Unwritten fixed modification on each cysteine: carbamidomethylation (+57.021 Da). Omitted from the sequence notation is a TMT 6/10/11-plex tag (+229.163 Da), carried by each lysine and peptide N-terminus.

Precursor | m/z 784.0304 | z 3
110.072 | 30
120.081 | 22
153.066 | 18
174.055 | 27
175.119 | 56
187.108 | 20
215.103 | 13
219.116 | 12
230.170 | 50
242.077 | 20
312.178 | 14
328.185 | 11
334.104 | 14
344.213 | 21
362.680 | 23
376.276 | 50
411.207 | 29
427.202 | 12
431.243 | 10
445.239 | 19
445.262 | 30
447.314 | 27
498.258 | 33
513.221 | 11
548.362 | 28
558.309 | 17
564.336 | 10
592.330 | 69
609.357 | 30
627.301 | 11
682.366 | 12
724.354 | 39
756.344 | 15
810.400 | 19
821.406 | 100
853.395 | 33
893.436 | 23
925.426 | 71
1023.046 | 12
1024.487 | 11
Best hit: NTFW[Dioxidation]DVDGSM[Oxidation]VPPEWHR [90%]
Modified residues: dioxidation on W4 and oxidation on M10; Elemental formula: C102[13C]4H149N26[15N]O32S; Precursor mass error: +0.3 ppm; Intensity explained: 64%; Cleavages seen: 12 of 16; Organism: Mus musculus; Measured neutral mass: 2349.069 Da
Labelled peaks:
110.072 Imm-H
120.081 Imm-F
175.119 y1
187.108 internal DV-CO
215.103 internal DV
230.170 whole tag
312.178 y2
334.104 internal W[Dioxidation]D
344.213 b1
362.680 y5^2
411.207 y6^2
445.262 b2
498.258 y3
564.336 a3
592.330 b3
627.301 y4
724.354 y5
810.400 b4
821.406 y6
925.426 b5
1024.487 b6

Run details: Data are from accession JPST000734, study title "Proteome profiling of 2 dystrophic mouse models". The material is from Mus musculus. The proteins underwent trypsin digestion. Instrument: Q Exactive; fragmentation: HCD.